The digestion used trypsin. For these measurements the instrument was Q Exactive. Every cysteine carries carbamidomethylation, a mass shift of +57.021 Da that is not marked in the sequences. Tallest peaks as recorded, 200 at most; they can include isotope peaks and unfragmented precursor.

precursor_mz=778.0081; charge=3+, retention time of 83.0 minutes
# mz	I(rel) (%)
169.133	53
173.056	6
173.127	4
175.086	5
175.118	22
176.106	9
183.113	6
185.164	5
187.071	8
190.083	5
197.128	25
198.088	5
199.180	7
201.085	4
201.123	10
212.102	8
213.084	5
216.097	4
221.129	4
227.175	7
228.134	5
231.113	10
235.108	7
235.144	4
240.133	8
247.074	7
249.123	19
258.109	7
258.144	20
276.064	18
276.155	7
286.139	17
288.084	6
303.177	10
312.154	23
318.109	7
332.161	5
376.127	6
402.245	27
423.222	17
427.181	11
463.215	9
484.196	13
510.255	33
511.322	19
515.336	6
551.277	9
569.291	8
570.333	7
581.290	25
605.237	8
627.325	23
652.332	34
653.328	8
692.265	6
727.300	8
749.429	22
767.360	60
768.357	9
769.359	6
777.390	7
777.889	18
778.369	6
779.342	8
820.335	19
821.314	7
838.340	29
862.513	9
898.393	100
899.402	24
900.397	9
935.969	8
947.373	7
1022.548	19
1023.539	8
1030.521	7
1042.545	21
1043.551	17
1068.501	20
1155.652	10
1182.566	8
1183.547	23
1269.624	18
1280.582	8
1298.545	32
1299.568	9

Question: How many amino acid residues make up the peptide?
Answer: 21 residues long.

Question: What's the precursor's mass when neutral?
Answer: With 1.00728 as the proton mass, (m/z − 1.00728) × 3 = 2331.002 Da.

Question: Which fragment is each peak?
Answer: 169.13 (int(PV-28)) | 173.06 (int(DG)) | 173.13 (int(TV-28)) | 183.11 (int(TV-18)) | 187.07 (int(DA)) | 197.13 (int(PV)) | 198.09 (int(SQ-18)) | 201.12 (int(TV)) | 216.10 (int(SQ)) | 221.13 (a2) | 231.11 (b2-18) | 235.11 (int(SF)) | 247.07 (int(MD)) | 249.12 (b2) | 258.11 (int(DAA)) | 258.14 (y2-18) | 276.06 (int(DC)) | 276.16 (y2) | 286.14 (int(DGI)) | 288.08 (int(DDG)) | 312.15 (int(PVD)) | 318.11 (int(MDA)) | 376.13 (int(CSQ)) | 423.22 (y3) | 427.18 (int(PVDD)) | 463.22 (b4) | 510.26 (y4) | 581.29 (y5) | 605.24 (b5-18) | 652.33 (y6) | 692.27 (b6-18) | 767.36 (y7) | 768.36 (y7 M+1) | 769.36 (y7 M+2) | 820.34 (b7-18) | 821.31 (b7-17) | 838.34 (b7) | 898.39 (y8) | 899.40 (y8 M+1) | 1068.50 (y10) | 1183.55 (y11) | 1298.55 (y12)

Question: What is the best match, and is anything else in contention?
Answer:
1) FTVDCSQPVDDGIMDAASFEK - 99%

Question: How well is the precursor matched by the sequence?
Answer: The calculated value is m/z 778.0084, and the resulting error is -0.4 ppm.

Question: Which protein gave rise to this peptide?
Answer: Large ribosomal subunit protein eL22 (PANT1444_LOCUS1430, A0A7S0E0Z6), residues 18 to 38.

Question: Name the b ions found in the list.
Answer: b2, b4 and b7.